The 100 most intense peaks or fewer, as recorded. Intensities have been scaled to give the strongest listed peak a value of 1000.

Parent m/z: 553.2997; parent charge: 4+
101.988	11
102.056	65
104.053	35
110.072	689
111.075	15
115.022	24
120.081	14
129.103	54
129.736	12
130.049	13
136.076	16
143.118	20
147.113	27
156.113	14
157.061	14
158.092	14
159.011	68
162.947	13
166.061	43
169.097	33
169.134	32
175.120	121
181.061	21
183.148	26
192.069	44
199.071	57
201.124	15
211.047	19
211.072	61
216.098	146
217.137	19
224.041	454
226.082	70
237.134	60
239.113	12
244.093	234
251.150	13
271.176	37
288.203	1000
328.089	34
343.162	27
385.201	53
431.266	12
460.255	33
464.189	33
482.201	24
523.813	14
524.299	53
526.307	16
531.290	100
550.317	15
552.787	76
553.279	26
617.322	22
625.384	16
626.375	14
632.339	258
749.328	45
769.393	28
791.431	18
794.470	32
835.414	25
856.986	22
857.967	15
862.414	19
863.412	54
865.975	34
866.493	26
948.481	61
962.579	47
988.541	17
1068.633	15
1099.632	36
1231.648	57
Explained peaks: y1 175.120, y2 288.203, y4 460.255, y5 531.290, y6 632.339, y7 769.393, y7++ 385.201, y16++ 865.975, b2 244.093, b3 343.162, b11 1231.648, y1-NH3 158.092, y2-NH3 271.176, y16-H2O++ 856.986, b2-H2O 226.082, a2 216.098, internal-VH 237.134, internal-HT 239.113, internal-LH 251.150, imm. E 102.056, imm. H 110.072, imm. H isotope 111.075
Possible identities:
  NEVHNAVRPTLPLHTAGDIR (secure, 99%)
Molecular formula: C95H156N32O29
Share of listed intensity explained: 62%
Bond coverage: 10 of 19
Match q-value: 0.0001
Taxon: Bacillus subtilis

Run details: Organism: Bacillus subtilis subsp. subtilis str. 168. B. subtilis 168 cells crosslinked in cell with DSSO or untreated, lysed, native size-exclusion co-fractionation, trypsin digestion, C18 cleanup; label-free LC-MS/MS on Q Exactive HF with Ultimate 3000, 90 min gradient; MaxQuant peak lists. The sample: strain: 168. The proteins underwent trypsin digestion.